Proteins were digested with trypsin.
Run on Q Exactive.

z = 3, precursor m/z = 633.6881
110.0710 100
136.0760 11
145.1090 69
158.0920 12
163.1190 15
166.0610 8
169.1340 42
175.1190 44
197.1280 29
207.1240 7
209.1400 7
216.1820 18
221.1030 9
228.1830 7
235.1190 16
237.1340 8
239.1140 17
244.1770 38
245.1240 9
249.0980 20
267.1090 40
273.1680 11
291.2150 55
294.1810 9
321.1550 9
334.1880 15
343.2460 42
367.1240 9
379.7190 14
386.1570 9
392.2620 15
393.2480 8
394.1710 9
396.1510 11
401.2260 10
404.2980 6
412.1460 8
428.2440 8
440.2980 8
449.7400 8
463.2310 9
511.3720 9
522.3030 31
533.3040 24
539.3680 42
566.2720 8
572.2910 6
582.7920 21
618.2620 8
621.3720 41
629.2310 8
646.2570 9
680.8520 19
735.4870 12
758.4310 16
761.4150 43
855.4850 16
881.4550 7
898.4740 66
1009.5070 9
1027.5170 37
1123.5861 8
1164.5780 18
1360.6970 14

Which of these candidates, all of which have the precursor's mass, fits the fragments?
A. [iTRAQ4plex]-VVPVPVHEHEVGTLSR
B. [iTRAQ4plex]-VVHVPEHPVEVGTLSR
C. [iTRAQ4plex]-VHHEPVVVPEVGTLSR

[iTRAQ4plex]-VVPVPVHEHEVGTLSR, choice A. The counts of b and y ions that match are 15 for A, 5 for B and 4 for C.

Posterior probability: 99%
Assignments: 110.0710 = immonium H; 145.1090 = cleaved tag; 158.0920 = y1-NH3+; 169.1340 = internal VP-CO; 175.1190 = y1+; 197.1280 = internal VP; 209.1400 = internal VH-CO; 216.1820 = a1+; 237.1340 = internal VH; 239.1140 = internal HE-CO; 244.1770 = b1+; 245.1240 = y2-NH3+; 249.0980 = internal HE-H2O; 267.1090 = internal HE; 294.1810 = internal PVP; 334.1880 = internal PVH; 343.2460 = b2+; 393.2480 = internal VPVP; 396.1510 = internal EHE; 440.2980 = b3+; 449.7400 = y8++; 463.2310 = internal PVHE; 511.3720 = a4+; 533.3040 = y5+; 539.3680 = b4+; 582.7920 = y10++; 680.8520 = y12++; 735.4870 = b6+; 761.4150 = y7+; 881.4550 = y8-NH3+; 898.4740 = y8+; 1009.5070 = y9-H2O+; 1027.5170 = y9+; 1164.5780 = y10+; 1360.6970 = y12+